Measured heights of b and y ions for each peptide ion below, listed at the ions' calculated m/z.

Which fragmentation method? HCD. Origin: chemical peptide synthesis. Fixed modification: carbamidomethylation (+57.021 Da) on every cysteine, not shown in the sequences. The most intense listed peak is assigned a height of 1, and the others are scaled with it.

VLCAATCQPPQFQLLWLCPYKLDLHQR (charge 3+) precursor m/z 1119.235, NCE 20
productMz:175.119 | i:0.01 | ann:y1 / productMz:213.160 | i:0.02 | ann:b2 / productMz:373.190 | i:0.08 | ann:b3 /
productMz:444.228 | i:0.06 | ann:b4 / productMz:515.265 | i:0.10 | ann:b5 / productMz:553.320 | i:0.04 | ann:y4 /
productMz:585.325 | i:0.02 | ann:y9++ / productMz:616.312 | i:0.08 | ann:b6 / productMz:665.340 | i:0.04 | ann:y10++ /
productMz:721.882 | i:0.02 | ann:y11++ / productMz:776.343 | i:0.05 | ann:b7 / productMz:814.922 | i:0.03 | ann:y12++ /
productMz:871.464 | i:0.01 | ann:y13++ / productMz:904.402 | i:0.23 | ann:b8 / productMz:992.035 | i:0.01 | ann:y15++ /
productMz:1001.454 | i:0.02 | ann:b9 / productMz:1169.643 | i:0.02 | ann:y9 / productMz:1178.125 | i:0.06 | ann:y18++ /
productMz:1226.651 | i:1.00 | ann:y19++ / productMz:1290.681 | i:0.15 | ann:y20++ / productMz:1329.673 | i:0.01 | ann:y10 /
productMz:1370.696 | i:0.17 | ann:y21++ / productMz:1421.220 | i:0.21 | ann:y22++ / productMz:1456.739 | i:0.12 | ann:y23++ /
productMz:1492.257 | i:0.07 | ann:y24++ / productMz:1572.272 | i:0.01 | ann:y25++

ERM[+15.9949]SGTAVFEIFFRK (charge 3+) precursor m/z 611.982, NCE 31
productMz:147.113 | i:0.09 | ann:y1 / productMz:286.151 | i:0.01 | ann:b2 / productMz:299.179 | i:0.08 | ann:y4++ /
productMz:303.214 | i:0.05 | ann:y2 / productMz:339.647 | i:0.05 | ann:b6++ / productMz:355.721 | i:0.20 | ann:y5++ /
productMz:375.166 | i:0.25 | ann:b7++ / productMz:420.242 | i:0.15 | ann:y6++ / productMz:424.700 | i:0.21 | ann:b8++ /
productMz:433.186 | i:0.01 | ann:b3 / productMz:450.282 | i:0.28 | ann:y3 / productMz:493.777 | i:0.54 | ann:y7++ /
productMz:498.234 | i:0.11 | ann:b9++ / productMz:543.311 | i:0.11 | ann:y8++ / productMz:562.756 | i:0.14 | ann:b10++ /
productMz:577.240 | i:0.03 | ann:b5 / productMz:578.829 | i:0.03 | ann:y9++ / productMz:597.351 | i:0.98 | ann:y4 /
productMz:619.298 | i:0.02 | ann:b11++ / productMz:657.864 | i:0.02 | ann:y11++ / productMz:678.288 | i:0.16 | ann:b6 /
productMz:701.380 | i:0.02 | ann:y12++ / productMz:710.435 | i:0.75 | ann:y5 / productMz:749.325 | i:1.00 | ann:b7 /
productMz:839.477 | i:0.71 | ann:y6 / productMz:844.417 | i:0.06 | ann:b14++ / productMz:848.393 | i:0.90 | ann:b8 /
productMz:986.546 | i:0.67 | ann:y7 / productMz:995.461 | i:0.14 | ann:b9 / productMz:1085.614 | i:0.06 | ann:y8 /
productMz:1124.504 | i:0.19 | ann:b10 / productMz:1156.651 | i:0.01 | ann:y9 / productMz:1237.588 | i:0.01 | ann:b11

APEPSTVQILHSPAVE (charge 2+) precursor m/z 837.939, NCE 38
productMz:148.060 | i:0.13 | ann:y1 / productMz:169.097 | i:1.00 | ann:b2 / productMz:247.129 | i:0.26 | ann:y2 /
productMz:298.140 | i:0.27 | ann:b3 / productMz:318.166 | i:0.03 | ann:y3 / productMz:395.193 | i:0.02 | ann:b4 /
productMz:415.219 | i:0.39 | ann:y4 / productMz:502.251 | i:0.11 | ann:y5 / productMz:587.317 | i:0.02 | ann:b11++ /
productMz:630.833 | i:0.01 | ann:b12++ / productMz:639.310 | i:0.14 | ann:y6 / productMz:682.341 | i:0.02 | ann:b7 /
productMz:689.372 | i:0.01 | ann:y13++ / productMz:752.394 | i:0.05 | ann:y7 / productMz:810.399 | i:0.03 | ann:b8 /
productMz:865.478 | i:0.03 | ann:y8 / productMz:923.483 | i:0.03 | ann:b9 / productMz:993.536 | i:0.03 | ann:y9 /
productMz:1036.567 | i:0.02 | ann:b10 / productMz:1092.605 | i:0.03 | ann:y10 / productMz:1173.626 | i:0.01 | ann:b11 /
productMz:1193.652 | i:0.01 | ann:y11 / productMz:1260.658 | i:0.03 | ann:b12 / productMz:1280.684 | i:0.02 | ann:y12 /
productMz:1377.737 | i:0.05 | ann:y13 / productMz:1428.748 | i:0.01 | ann:b14 / productMz:1506.780 | i:0.01 | ann:y14

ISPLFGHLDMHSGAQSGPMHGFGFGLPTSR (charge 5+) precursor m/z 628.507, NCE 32
productMz:175.119 | i:0.08 | ann:y1 / productMz:201.123 | i:0.27 | ann:b2 / productMz:230.629 | i:0.49 | ann:y4++ /
productMz:262.151 | i:0.05 | ann:y2 / productMz:287.171 | i:0.02 | ann:y5++ / productMz:298.176 | i:0.11 | ann:b3 /
productMz:363.199 | i:0.19 | ann:y3 / productMz:411.260 | i:0.04 | ann:b4 / productMz:460.251 | i:1.00 | ann:y4 /
productMz:559.272 | i:0.02 | ann:y16+++ / productMz:573.336 | i:0.02 | ann:y5 / productMz:588.301 | i:0.09 | ann:y11++ /
productMz:615.350 | i:0.01 | ann:b6 / productMz:630.357 | i:0.11 | ann:y6 / productMz:668.329 | i:0.01 | ann:b12++ /
productMz:676.655 | i:0.02 | ann:y20+++ / productMz:696.840 | i:0.03 | ann:b13++ / productMz:720.003 | i:0.01 | ann:b21+++ /
productMz:720.335 | i:0.05 | ann:y21+++ / productMz:730.859 | i:0.07 | ann:y14++ / productMz:732.359 | i:0.02 | ann:b14++ /
productMz:774.375 | i:0.07 | ann:y15++ / productMz:777.425 | i:0.04 | ann:y7 / productMz:788.033 | i:0.01 | ann:b23+++ /
productMz:796.372 | i:0.02 | ann:y23+++ / productMz:796.388 | i:0.02 | ann:b15++ / productMz:834.447 | i:0.11 | ann:y8 /
productMz:838.404 | i:0.03 | ann:y16++ / productMz:842.058 | i:0.03 | ann:y24+++ / productMz:856.063 | i:0.04 | ann:b25+++ /
productMz:861.066 | i:0.05 | ann:y25+++ / productMz:868.415 | i:0.02 | ann:b17++ / productMz:873.923 | i:0.03 | ann:y17++ /
productMz:902.433 | i:0.05 | ann:y18++ / productMz:910.088 | i:0.10 | ann:y26+++ / productMz:916.941 | i:0.01 | ann:b18++ /
productMz:945.949 | i:0.08 | ann:y19++ / productMz:947.783 | i:0.02 | ann:y27+++ / productMz:981.515 | i:0.06 | ann:y9 /
productMz:1014.479 | i:0.02 | ann:y20++ / productMz:1038.537 | i:0.16 | ann:y10 / productMz:1079.999 | i:0.03 | ann:y21++ /
productMz:1137.513 | i:0.02 | ann:y22++ / productMz:1175.596 | i:0.02 | ann:y11

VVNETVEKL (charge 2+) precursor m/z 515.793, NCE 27
productMz:132.102 | i:0.02 | ann:y1 / productMz:199.144 | i:0.33 | ann:b2 / productMz:260.197 | i:0.09 | ann:y2 /
productMz:313.187 | i:0.05 | ann:b3 / productMz:389.239 | i:0.08 | ann:y3 / productMz:416.724 | i:0.03 | ann:y7++ /
productMz:442.230 | i:0.02 | ann:b4 / productMz:450.245 | i:0.01 | ann:b8++ / productMz:466.258 | i:0.03 | ann:y8++ /
productMz:488.308 | i:0.06 | ann:y4 / productMz:543.277 | i:0.02 | ann:b5 / productMz:589.356 | i:0.13 | ann:y5 /
productMz:642.346 | i:0.01 | ann:b6 / productMz:718.398 | i:0.11 | ann:y6 / productMz:771.388 | i:0.02 | ann:b7 /
productMz:832.441 | i:1.00 | ann:y7 / productMz:899.483 | i:0.01 | ann:b8 / productMz:931.509 | i:0.18 | ann:y8

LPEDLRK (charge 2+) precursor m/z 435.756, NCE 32
productMz:147.113 | i:0.24 | ann:y1 / productMz:211.144 | i:0.04 | ann:b2 / productMz:340.187 | i:0.11 | ann:b3 /
productMz:379.214 | i:1.00 | ann:y6++ / productMz:416.298 | i:0.13 | ann:y3 / productMz:531.325 | i:0.09 | ann:y4 /
productMz:660.367 | i:0.26 | ann:y5 / productMz:757.420 | i:0.25 | ann:y6

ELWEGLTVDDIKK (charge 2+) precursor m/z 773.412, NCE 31
productMz:147.113 | i:0.07 | ann:y1 / productMz:243.134 | i:0.18 | ann:b2 / productMz:275.208 | i:0.14 | ann:y2 /
productMz:388.292 | i:0.12 | ann:y3 / productMz:429.213 | i:0.15 | ann:b3 / productMz:494.787 | i:0.03 | ann:y9++ /
productMz:503.319 | i:0.12 | ann:y4 / productMz:558.256 | i:0.07 | ann:b4 / productMz:559.309 | i:0.02 | ann:y10++ /
productMz:615.277 | i:0.06 | ann:b5 / productMz:618.346 | i:0.15 | ann:y5 / productMz:652.348 | i:0.25 | ann:y11++ /
productMz:700.359 | i:0.02 | ann:b12++ / productMz:708.890 | i:0.03 | ann:y12++ / productMz:717.414 | i:0.14 | ann:y6 /
productMz:728.361 | i:0.03 | ann:b6 / productMz:818.462 | i:0.50 | ann:y7 / productMz:829.409 | i:0.02 | ann:b7 /
productMz:931.546 | i:0.17 | ann:y8 / productMz:988.567 | i:1.00 | ann:y9 / productMz:1117.610 | i:0.51 | ann:y10 /
productMz:1158.531 | i:0.02 | ann:b10 / productMz:1303.689 | i:0.29 | ann:y11

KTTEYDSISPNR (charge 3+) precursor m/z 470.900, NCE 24
productMz:175.119 | i:0.03 | ann:y1 / productMz:193.611 | i:0.10 | ann:y3++ / productMz:230.150 | i:0.01 | ann:b2 /
productMz:237.127 | i:0.17 | ann:y4++ / productMz:289.162 | i:0.03 | ann:y2 / productMz:293.669 | i:0.02 | ann:y5++ /
productMz:312.155 | i:0.01 | ann:b5++ / productMz:331.198 | i:0.01 | ann:b3 / productMz:337.185 | i:0.01 | ann:y6++ /
productMz:369.669 | i:0.01 | ann:b6++ / productMz:386.215 | i:0.45 | ann:y3 / productMz:413.185 | i:0.05 | ann:b7++ /
productMz:460.240 | i:0.07 | ann:b4 / productMz:473.247 | i:1.00 | ann:y4 / productMz:513.243 | i:0.07 | ann:b9++ /
productMz:586.331 | i:0.10 | ann:y5 / productMz:623.304 | i:0.05 | ann:b5 / productMz:673.363 | i:0.07 | ann:y6 /
productMz:738.330 | i:0.12 | ann:b6 / productMz:788.390 | i:0.02 | ann:y7 / productMz:825.362 | i:0.37 | ann:b7 /
productMz:938.447 | i:0.09 | ann:b8 / productMz:1025.479 | i:0.01 | ann:b9

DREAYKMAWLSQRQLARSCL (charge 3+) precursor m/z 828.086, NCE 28
productMz:272.135 | i:0.38 | ann:b2 / productMz:379.165 | i:0.14 | ann:y3 / productMz:566.306 | i:0.18 | ann:y9++ /
productMz:632.811 | i:0.20 | ann:b10++ / productMz:635.278 | i:0.23 | ann:b5 / productMz:666.364 | i:0.19 | ann:y11++ /
productMz:719.387 | i:0.42 | ann:y6 / productMz:763.373 | i:0.24 | ann:b6 / productMz:794.922 | i:0.22 | ann:y13++ /
productMz:818.407 | i:0.83 | ann:b13++ / productMz:847.445 | i:0.38 | ann:y7 / productMz:860.443 | i:0.43 | ann:y14++ /
productMz:938.978 | i:0.22 | ann:b15++ / productMz:974.497 | i:0.25 | ann:b16++ / productMz:1006.022 | i:0.34 | ann:y16++ /
productMz:1041.540 | i:0.37 | ann:y17++ / productMz:1106.062 | i:1.00 | ann:y18++

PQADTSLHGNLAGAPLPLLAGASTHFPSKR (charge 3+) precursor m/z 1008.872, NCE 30
productMz:175.119 | i:0.30 | ann:y1 / productMz:226.119 | i:0.27 | ann:b2 / productMz:297.156 | i:0.12 | ann:b3 /
productMz:386.217 | i:0.06 | ann:y6++ / productMz:412.183 | i:0.13 | ann:b4 / productMz:487.299 | i:0.43 | ann:y4 /
productMz:511.239 | i:0.15 | ann:b10++ / productMz:513.230 | i:0.06 | ann:b5 / productMz:515.775 | i:0.08 | ann:y9++ /
productMz:544.286 | i:0.17 | ann:y10++ / productMz:567.781 | i:0.15 | ann:b11++ / productMz:579.804 | i:0.12 | ann:y11++ /
productMz:603.299 | i:0.12 | ann:b12++ / productMz:631.810 | i:0.12 | ann:b13++ / productMz:634.367 | i:0.20 | ann:y5 /
productMz:636.346 | i:0.15 | ann:y12++ / productMz:667.328 | i:0.69 | ann:b14++ / productMz:715.855 | i:0.22 | ann:b15++ /
productMz:741.415 | i:1.00 | ann:y14++ / productMz:771.426 | i:0.18 | ann:y6 / productMz:772.397 | i:0.53 | ann:b16++ /
productMz:820.923 | i:0.14 | ann:b17++ / productMz:846.483 | i:0.36 | ann:y16++ / productMz:850.405 | i:0.22 | ann:b8 /
productMz:872.474 | i:0.15 | ann:y7 / productMz:877.465 | i:0.27 | ann:b18++ / productMz:907.427 | i:0.07 | ann:b9 /
productMz:910.513 | i:0.12 | ann:y18++ / productMz:946.031 | i:0.12 | ann:y19++ / productMz:959.506 | i:0.30 | ann:y8 /
productMz:1030.543 | i:0.23 | ann:y9 / productMz:1087.564 | i:0.74 | ann:y10 / productMz:1088.105 | i:0.21 | ann:y22++ /
productMz:1134.554 | i:0.11 | ann:b11 / productMz:1156.635 | i:0.19 | ann:y23++ / productMz:1158.601 | i:0.66 | ann:y11 /
productMz:1196.124 | i:0.09 | ann:b25++ / productMz:1205.591 | i:0.19 | ann:b12 / productMz:1262.612 | i:0.18 | ann:b13 /
productMz:1269.659 | i:0.11 | ann:b26++ / productMz:1271.686 | i:0.28 | ann:y12 / productMz:1333.650 | i:0.56 | ann:b14 /
productMz:1384.770 | i:0.15 | ann:y13 / productMz:1481.822 | i:0.59 | ann:y14 / productMz:1543.786 | i:0.39 | ann:b16 /
productMz:1691.959 | i:0.14 | ann:y16